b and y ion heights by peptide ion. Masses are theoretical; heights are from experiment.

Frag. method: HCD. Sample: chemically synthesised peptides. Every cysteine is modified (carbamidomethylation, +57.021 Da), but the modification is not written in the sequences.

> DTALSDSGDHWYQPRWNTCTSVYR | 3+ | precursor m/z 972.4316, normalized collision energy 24
175.119 10 y1
217.082 12 b2
288.119 47 b3
401.203 31 b4
488.235 12 b5
603.262 8 b6
690.294 5 b7
720.346 55 y11²⁺
784.375 29 y12²⁺
865.907 30 y13²⁺
958.422 20 b16²⁺
958.947 35 y14²⁺
999.401 19 b10
1015.443 4 b17²⁺
1027.476 54 y15²⁺
1084.990 6 y16²⁺
1113.500 18 y17²⁺
1157.016 51 y18²⁺
1185.481 6 b11
1186.531 7 y9
1214.530 32 y19²⁺
1258.046 100 y20²⁺
1314.588 25 y21²⁺
1350.106 7 y22²⁺
1476.603 6 b13

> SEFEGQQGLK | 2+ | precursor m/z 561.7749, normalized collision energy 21
147.113 9 y1
217.082 73 b2
260.197 2 y2
317.218 8 y3
364.150 20 b3
380.203 1 y7²⁺
445.277 6 y4
453.738 100 y8²⁺
493.193 16 b4
518.259 3 y9²⁺
550.214 2 b5
573.336 4 y5
630.357 49 y6
678.273 3 b6
759.400 36 y7
806.332 3 b7
863.353 1 b8
906.468 83 y8
976.437 5 b9
1035.510 1 y9

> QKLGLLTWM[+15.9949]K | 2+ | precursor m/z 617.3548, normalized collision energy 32
147.113 40 y1
257.161 14 b2
294.148 69 y2
370.245 39 b3
427.266 2 b4
480.228 49 y3
540.350 4 b5
544.302 6 b9²⁺
553.326 30 y9²⁺
581.275 73 y4
653.434 3 b6
694.359 62 y5
754.482 13 b7
807.443 22 y6
864.465 96 y7
940.561 4 b8
977.549 100 y8
1087.597 4 b9
1105.644 3 y9

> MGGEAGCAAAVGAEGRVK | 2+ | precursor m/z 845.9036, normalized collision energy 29
147.113 10 y1
246.091 10 b3
375.133 15 b4
446.170 17 b5
459.304 30 y4
588.346 12 y5
623.322 10 y13²⁺
658.841 14 y14²⁺
716.405 100 y7
780.383 25 y17²⁺
815.473 52 y8
876.334 10 b10
886.510 61 y9
957.548 58 y10
1028.585 52 y11
1188.615 25 y12
1245.637 60 y13
1316.674 26 y14

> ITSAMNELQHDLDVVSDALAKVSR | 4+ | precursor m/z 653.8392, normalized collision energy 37
175.119 15 y1
215.139 36 b2
262.151 13 y2
280.679 8 y5²⁺
337.221 11 y6²⁺
361.219 20 y3
372.740 21 y7²⁺
430.253 6 y8²⁺
473.769 23 y9²⁺
489.314 31 y4
523.304 17 y10²⁺
560.352 66 y5
572.838 4 y11²⁺
673.436 36 y6
703.703 5 y19³⁺
744.473 40 y7
812.936 15 y15²⁺
859.500 29 y8
876.966 6 y16²⁺
933.508 8 y17²⁺
946.532 100 y9
1045.600 36 y10
1055.050 7 y19²⁺
1120.571 5 y20²⁺
1144.668 9 y11
1259.695 12 y12
1372.779 6 y13
1487.806 7 y14

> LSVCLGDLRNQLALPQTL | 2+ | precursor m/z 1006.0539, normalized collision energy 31
132.102 2 y1
201.123 2 b2
233.150 4 y2
300.192 1 b3
361.208 4 y3
458.261 100 y4
571.345 12 y5
573.307 1 b5
628.824 2 b11²⁺
642.382 1 y6
685.366 2 b12²⁺
720.885 1 b13²⁺
745.355 1 b7
777.427 1 b14²⁺
1014.540 1 b9
1128.583 1 b10
1153.669 1 y10
1256.642 2 b11
1266.753 1 y11
1369.726 3 b12
1438.801 2 y13
1440.763 8 b13
1553.847 16 b14

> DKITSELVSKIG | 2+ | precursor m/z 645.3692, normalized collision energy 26
189.123 27 y2
244.129 60 b2
317.218 18 y3
357.213 51 b3
404.250 37 y4
443.748 1 b8²⁺
458.261 20 b4
487.264 2 b9²⁺
503.319 15 y5
523.808 1 y10²⁺
545.293 6 b5
551.311 22 b10²⁺
587.856 23 y11²⁺
607.853 100 b11²⁺
616.403 13 y6
674.336 11 b6
745.445 10 y7
787.420 16 b7
832.477 20 y8
886.488 40 b8
933.525 53 y9
973.520 22 b9
1046.609 34 y10
1101.615 26 b10

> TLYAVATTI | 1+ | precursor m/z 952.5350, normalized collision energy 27
215.139 22 b2
233.150 15 y2
378.202 44 b3
449.239 100 b4
548.308 49 b5
619.345 43 b6

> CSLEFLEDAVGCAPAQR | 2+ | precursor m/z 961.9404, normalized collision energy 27
175.119 7 y1
248.070 13 b2
303.178 4 y2
361.154 18 b3
374.215 3 y3
471.267 56 y4
490.197 25 b4
542.305 23 y5
637.265 14 b5
702.335 15 y6
750.349 9 b6
759.357 100 y7
838.409 1 y15²⁺
858.425 30 y8
879.392 7 b7
929.462 21 y9
994.419 6 b8
1044.489 33 y10
1065.456 11 b9
1164.524 6 b10
1173.532 46 y11
1221.546 1 b11
1286.616 30 y12
1381.576 1 b12
1433.684 25 y13
1452.613 2 b13
1562.727 10 y14
1675.811 2 y15